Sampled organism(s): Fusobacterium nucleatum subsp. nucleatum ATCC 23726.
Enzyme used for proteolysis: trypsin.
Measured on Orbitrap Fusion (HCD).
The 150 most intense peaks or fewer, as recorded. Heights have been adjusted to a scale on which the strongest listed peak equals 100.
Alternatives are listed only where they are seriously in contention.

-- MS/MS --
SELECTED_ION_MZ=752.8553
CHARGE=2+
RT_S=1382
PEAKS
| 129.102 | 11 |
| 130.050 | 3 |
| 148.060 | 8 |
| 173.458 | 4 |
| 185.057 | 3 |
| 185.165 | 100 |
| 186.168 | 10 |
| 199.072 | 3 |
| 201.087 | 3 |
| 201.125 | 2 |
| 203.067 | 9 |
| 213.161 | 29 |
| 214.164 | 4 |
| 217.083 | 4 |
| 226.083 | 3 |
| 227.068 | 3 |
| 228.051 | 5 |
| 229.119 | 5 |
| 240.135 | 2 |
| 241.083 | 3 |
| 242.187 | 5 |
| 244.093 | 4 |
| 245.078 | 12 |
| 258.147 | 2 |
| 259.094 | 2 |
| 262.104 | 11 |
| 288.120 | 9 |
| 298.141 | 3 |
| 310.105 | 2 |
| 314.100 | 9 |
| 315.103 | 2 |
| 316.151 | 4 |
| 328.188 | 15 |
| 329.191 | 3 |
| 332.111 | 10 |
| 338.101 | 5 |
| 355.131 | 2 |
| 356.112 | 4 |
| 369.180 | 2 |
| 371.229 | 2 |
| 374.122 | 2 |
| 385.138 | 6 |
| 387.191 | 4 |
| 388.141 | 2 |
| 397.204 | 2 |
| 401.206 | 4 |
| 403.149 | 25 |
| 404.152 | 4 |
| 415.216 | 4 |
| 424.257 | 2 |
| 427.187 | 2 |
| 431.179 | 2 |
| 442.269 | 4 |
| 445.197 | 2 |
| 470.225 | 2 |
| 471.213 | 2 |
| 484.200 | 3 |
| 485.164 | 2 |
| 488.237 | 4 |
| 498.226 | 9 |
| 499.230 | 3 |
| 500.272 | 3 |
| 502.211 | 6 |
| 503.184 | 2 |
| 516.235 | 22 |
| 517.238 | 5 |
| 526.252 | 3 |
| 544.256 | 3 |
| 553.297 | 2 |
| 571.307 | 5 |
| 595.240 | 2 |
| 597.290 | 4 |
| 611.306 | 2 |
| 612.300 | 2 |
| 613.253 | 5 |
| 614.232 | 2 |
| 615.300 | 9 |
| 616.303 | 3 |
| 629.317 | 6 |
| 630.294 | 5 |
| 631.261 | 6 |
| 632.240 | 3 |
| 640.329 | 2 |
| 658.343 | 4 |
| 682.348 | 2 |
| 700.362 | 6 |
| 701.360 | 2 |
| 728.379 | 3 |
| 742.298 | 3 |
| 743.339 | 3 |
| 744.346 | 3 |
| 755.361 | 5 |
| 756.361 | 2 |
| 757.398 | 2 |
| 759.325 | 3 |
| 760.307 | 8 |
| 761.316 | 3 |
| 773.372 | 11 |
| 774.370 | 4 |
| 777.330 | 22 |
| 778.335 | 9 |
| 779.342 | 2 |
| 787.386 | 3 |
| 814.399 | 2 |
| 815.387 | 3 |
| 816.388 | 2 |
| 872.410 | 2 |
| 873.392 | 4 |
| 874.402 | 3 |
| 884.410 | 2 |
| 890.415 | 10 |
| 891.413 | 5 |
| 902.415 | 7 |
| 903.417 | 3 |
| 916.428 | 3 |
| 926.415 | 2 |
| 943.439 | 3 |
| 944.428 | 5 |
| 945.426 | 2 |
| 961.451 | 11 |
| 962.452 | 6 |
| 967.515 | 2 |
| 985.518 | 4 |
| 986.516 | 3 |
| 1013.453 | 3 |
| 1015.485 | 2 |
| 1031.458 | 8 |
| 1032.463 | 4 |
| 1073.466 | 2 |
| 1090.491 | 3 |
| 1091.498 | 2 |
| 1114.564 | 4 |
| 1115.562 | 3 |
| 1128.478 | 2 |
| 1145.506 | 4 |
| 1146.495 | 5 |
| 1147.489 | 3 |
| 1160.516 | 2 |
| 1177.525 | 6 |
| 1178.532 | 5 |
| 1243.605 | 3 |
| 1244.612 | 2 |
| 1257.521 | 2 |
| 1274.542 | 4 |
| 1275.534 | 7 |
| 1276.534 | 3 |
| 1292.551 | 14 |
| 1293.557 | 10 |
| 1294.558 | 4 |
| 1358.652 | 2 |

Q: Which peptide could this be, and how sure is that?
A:
1. VIDSEALKEEENE, probability 99%

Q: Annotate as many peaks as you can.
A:
y1	148.060
y2	262.104
y6	777.330
y7	890.415
y8	961.451
y9	1090.491
y10	1177.525
y11	1292.551
b2	213.161
b3	328.188
b4	415.216
b5	544.256
b6	615.300
b7	728.379
b9	985.518
b10	1114.564
b11	1243.605
y1-H2O	130.050
y2-H2O	244.093
y2-NH3	245.078
y3-NH3	374.122
y6-H2O	759.325
y6-NH3	760.307
y7-H2O	872.410
y7-NH3	873.392
y8-H2O	943.439
y8-NH3	944.428
y9-NH3	1073.466
y10-NH3	1160.516
y11-H2O	1274.542
y11-NH3	1275.534
b4-H2O	397.204
b5-H2O	526.252
b6-H2O	597.290
b9-H2O	967.515
a2	185.165
prec-NH3^2+	744.346
DS-H2O internal	185.057
SE-H2O internal	199.072
EA internal	201.087
ID-CO internal	201.125
DS internal	203.067
SE internal	217.083
ID internal	229.119
KE-H2O internal	240.135
EE-H2O internal	241.083
LK internal	242.187
KE internal	258.147
EE internal	259.094
SEA internal	288.120
IDS-H2O internal	298.141
DSE-H2O internal	314.100
IDS internal	316.151
DSE internal	332.111
KEE-H2O internal	369.180
LKE internal	371.229
KEE internal	387.191
SEAL internal	401.206
DSEA internal	403.149
EALK internal	442.269
LKEE internal	500.272
a2 isotope	186.168
b2 isotope	214.164
DSE-H2O internal isotope	315.103
b3 isotope	329.191
DSEA internal isotope	404.152
b6 isotope	616.303
y6-NH3 isotope	761.316
y6 isotope	778.335
y6 2nd isotope	779.342
y7-NH3 isotope	874.402
y7 isotope	891.413
y8-NH3 isotope	945.426
y8 isotope	962.452
b9 isotope	986.516
y9 isotope	1091.498
b10 isotope	1115.562
y10 isotope	1178.532
b11 isotope	1244.612
y11-NH3 isotope	1276.534
y11 isotope	1293.557
y11 2nd isotope	1294.558

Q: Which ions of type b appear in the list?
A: b2, b3, b4, b5, b6, b7, b9, b10 and b11.

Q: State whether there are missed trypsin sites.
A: 1 altogether: after K8.

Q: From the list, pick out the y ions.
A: y1, y2, y6, y7, y8, y9, y10 and y11.

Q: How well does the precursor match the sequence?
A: The mass error is +1.3 ppm, as the calculated m/z is 752.8543.